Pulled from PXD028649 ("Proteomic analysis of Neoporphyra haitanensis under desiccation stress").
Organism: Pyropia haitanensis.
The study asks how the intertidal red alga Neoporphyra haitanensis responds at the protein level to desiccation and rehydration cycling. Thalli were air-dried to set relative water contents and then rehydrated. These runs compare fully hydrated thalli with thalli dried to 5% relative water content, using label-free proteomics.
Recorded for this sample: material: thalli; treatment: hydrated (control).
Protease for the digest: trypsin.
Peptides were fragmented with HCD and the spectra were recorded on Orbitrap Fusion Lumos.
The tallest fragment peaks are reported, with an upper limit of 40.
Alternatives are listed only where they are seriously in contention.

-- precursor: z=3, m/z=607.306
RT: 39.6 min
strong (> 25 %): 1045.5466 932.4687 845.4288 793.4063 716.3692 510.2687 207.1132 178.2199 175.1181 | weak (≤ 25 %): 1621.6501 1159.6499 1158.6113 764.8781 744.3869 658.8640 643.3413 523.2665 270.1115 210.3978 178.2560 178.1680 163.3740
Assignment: AYGPDGTLLSTTHSMLR
Confidence: 99%
PTMs: none; Elemental formula: C78H126N22O26S; Theoretical neutral mass: 1818.8934 Da; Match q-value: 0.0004; Protein match: Uncharacterized protein (I4F81_001071, A0ACC3BKH0); Observed mass: 1818.896 Da
Ion assignments: y1 = 175.12, a2 = 207.11, int. GPD = 270.11, y14(3+) = 510.27, y9(2+) = 523.27, y5 = 643.34, y12(2+) = 658.86, y13(2+) = 716.37, y6 = 744.39, y14(2+) = 764.88, y15(2+) = 793.41, y7 = 845.43, y8 = 932.47, y9 = 1045.55, y10 = 1158.61